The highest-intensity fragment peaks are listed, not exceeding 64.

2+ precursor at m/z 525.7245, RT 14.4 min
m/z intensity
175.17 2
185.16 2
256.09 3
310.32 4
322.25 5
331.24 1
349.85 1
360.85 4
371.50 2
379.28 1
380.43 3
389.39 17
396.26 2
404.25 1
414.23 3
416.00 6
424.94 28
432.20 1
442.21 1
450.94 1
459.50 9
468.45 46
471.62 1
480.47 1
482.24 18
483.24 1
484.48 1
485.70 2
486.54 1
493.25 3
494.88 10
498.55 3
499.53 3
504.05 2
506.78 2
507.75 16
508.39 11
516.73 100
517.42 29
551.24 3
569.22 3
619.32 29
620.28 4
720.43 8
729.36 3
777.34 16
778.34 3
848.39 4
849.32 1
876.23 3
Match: DSAGTHC[+57.0215]FR (almost certain)
Molecular formula: C42H63N15O15S
Precursor error: -0.4 ppm
Matched intensity: 74%
Backbone bonds with an ion: 8 of 8
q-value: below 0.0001
Precursor neutral mass: 1049.434 Da
Order not fixed by the main ion series: none
Fragment matches: 322.25 = y(2), 482.24 = y(3), 619.32 = y(4), 310.32 = y(4)²⁺, 720.43 = y(5), 360.85 = y(5)²⁺, 777.34 = y(6), 389.39 = y(6)²⁺, 424.94 = y(7)²⁺, 468.45 = y(8)²⁺, 432.20 = b(5), 569.22 = b(6), 729.36 = b(7), 876.23 = b(8), 459.50 = y(8)-H2O²⁺, 256.09 = b(3)-H2O, 414.23 = b(5)-H2O, 551.24 = b(6)-H2O, 516.73 = parent-H2O²⁺, 483.24 = y(3)+i, 620.28 = y(4)+i, 778.34 = y(6)+i

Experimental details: Sample from Verticillium longisporum. The study compares the secreted proteins (exoproteome) of the vascular plant pathogen Verticillium longisporum grown in different media, including non-plant media, pectin-rich simulated xylem medium and xylem sap extracted from Brassica napus. Pre-grown mycelium was shifted into each medium for four days, and supernatant proteins were analysed by gel-based label-free LC-MS/MS. The proteins underwent trypsin digestion. Spectra were recorded on LTQ Orbitrap Velos using CID fragmentation. The fragment scans are low resolution (about ±0.5 m/z).